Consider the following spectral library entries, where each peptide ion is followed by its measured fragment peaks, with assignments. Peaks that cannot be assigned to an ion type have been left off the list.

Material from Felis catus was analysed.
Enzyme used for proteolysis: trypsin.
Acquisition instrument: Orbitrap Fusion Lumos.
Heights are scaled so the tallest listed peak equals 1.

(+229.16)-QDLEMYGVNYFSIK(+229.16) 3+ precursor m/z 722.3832
104.052: I = 0.09 (imm(M))
120.080: I = 0.18 (imm(F))
136.075: I = 0.69 (imm(Y))
157.096: I = 0.06 (internal-GV)
207.112: I = 0.02 (internal-FS-CO)
214.118: I = 0.04 (internal-VN)
221.091: I = 0.05 (internal-YG)
230.169: I = 0.24 (whole tag)
235.107: I = 0.03 (internal-FS)
250.118: I = 0.12 (internal-NY-CO)
271.139: I = 0.06 (internal-GVN)
278.113: I = 0.07 (internal-NY)
352.132: I = 0.04 (internal-MYG)
358.228: I = 0.06 (b1)
376.275: I = 0.71 (y1)
377.181: I = 0.03 (internal-VNY)
425.180: I = 0.03 (internal-NYF)
434.202: I = 0.06 (internal-YGVN)
473.254: I = 0.22 (b2)
489.358: I = 0.35 (y2)
558.379: I = 0.03 (y3-H2O)
576.390: I = 1.00 (y3)
586.338: I = 0.13 (b3)
687.386: I = 0.07 (a4)
705.446: I = 0.03 (y4-H2O)
715.380: I = 0.87 (b4)
818.425: I = 0.09 (a5)
828.410: I = 0.09 (b5-H2O)
846.420: I = 0.99 (b5)
886.521: I = 0.18 (y5)
981.489: I = 0.11 (a6)
983.535: I = 0.05 (y6-NH3)
1000.564: I = 0.21 (y6)
1009.482: I = 0.38 (b6)
1048.490: I = 0.03 (b7-H2O)
1066.503: I = 0.97 (b7)
1137.576: I = 0.06 (a8)
1165.573: I = 0.21 (b8)
1279.613: I = 0.19 (b9)
Certainty: secure, 99%

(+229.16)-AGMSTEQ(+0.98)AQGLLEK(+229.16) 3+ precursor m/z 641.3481
101.071: I = 0.14 (imm(Q))
102.055: I = 0.29 (imm(E))
230.170: I = 0.88 (whole tag)
376.276: I = 0.92 (y1)
449.783: I = 0.17 (y6-H2O^2)
487.307: I = 0.21 (y2-H2O)
505.319: I = 1.00 (y2)
576.299: I = 0.25 (b4)
618.403: I = 0.97 (y3)
677.348: I = 0.21 (b5)
788.507: I = 0.56 (y5)
806.394: I = 0.52 (b6)
899.547: I = 0.16 (y6-NH3)
935.436: I = 0.61 (b7)
1006.464: I = 0.24 (b8)
1191.545: I = 0.18 (b10)
Certainty: secure, 99%

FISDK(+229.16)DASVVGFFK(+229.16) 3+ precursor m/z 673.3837
120.081: I = 0.56 (imm(F))
187.107: I = 0.05 (internal-SV)
230.170: I = 0.48 (whole tag)
233.165: I = 0.32 (a2)
261.159: I = 0.07 (b2)
304.166: I = 0.05 (internal-VGF)
376.276: I = 0.89 (y1)
473.293: I = 0.09 (internal-DK(+229.16))
523.345: I = 0.42 (y2)
544.330: I = 0.06 (internal-K(+229.16)DA)
560.323: I = 0.11 (internal-SDK(+229.16))
670.413: I = 0.32 (y3)
675.352: I = 0.30 (internal-SDK(+229.16)D)
727.434: I = 1.00 (y4)
826.503: I = 0.43 (y5)
879.494: I = 0.19 (y12^2)
925.566: I = 0.09 (y6)
935.498: I = 0.10 (b6)
1012.600: I = 0.07 (y7)
1093.576: I = 0.15 (b8)
Certainty: secure, 99%

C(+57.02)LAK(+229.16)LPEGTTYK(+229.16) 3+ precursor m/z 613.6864
133.042: I = 0.15 (a1)
136.075: I = 0.12 (imm(Y))
199.107: I = 0.16 (internal-PE-CO)
227.102: I = 0.13 (internal-PE)
230.169: I = 0.81 (whole tag)
246.126: I = 0.91 (a2)
274.121: I = 0.33 (b2)
342.705: I = 0.16 (b4-H2O^2)
345.158: I = 0.24 (b3)
351.711: I = 0.59 (b4^2)
376.275: I = 0.50 (y1)
429.301: I = 0.49 (internal-AK(+229.16))
471.347: I = 0.09 (internal-K(+229.16)L)
512.777: I = 0.10 (y7^2)
539.337: I = 0.42 (y2)
542.384: I = 0.38 (internal-LAK(+229.16))
640.384: I = 0.37 (y3)
674.419: I = 0.10 (a4)
702.414: I = 0.48 (b4)
741.430: I = 0.16 (y4)
747.946: I = 0.18 (y9^2)
783.466: I = 0.40 (y10^2)
787.504: I = 0.13 (a5)
798.453: I = 0.61 (y5)
815.497: I = 0.28 (b5)
909.483: I = 0.11 (y6-H2O)
927.494: I = 0.30 (y6)
1006.542: I = 0.14 (y7-H2O)
1024.545: I = 1.00 (y7)
1137.627: I = 0.09 (y8)
Certainty: secure, 99%

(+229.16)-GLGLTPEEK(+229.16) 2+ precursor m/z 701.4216
230.169: I = 0.82 (whole tag)
259.197: I = 0.06 (a1)
287.191: I = 0.25 (b1)
372.279: I = 0.18 (a2)
376.275: I = 0.48 (y1)
400.275: I = 0.20 (b2)
457.296: I = 0.32 (b3)
505.317: I = 0.25 (y2)
542.384: I = 0.22 (a4)
570.380: I = 0.47 (b4)
643.434: I = 0.13 (a5)
671.426: I = 0.72 (b5)
692.414: I = 0.25 (prec-H2O^2)
731.411: I = 1.00 (y4)
832.458: I = 0.34 (y5)
897.518: I = 0.13 (b7)
945.540: I = 0.06 (y6)
1002.563: I = 0.29 (y7)
1026.567: I = 0.20 (b8)
1115.647: I = 0.13 (y8)
Certainty: secure, 99%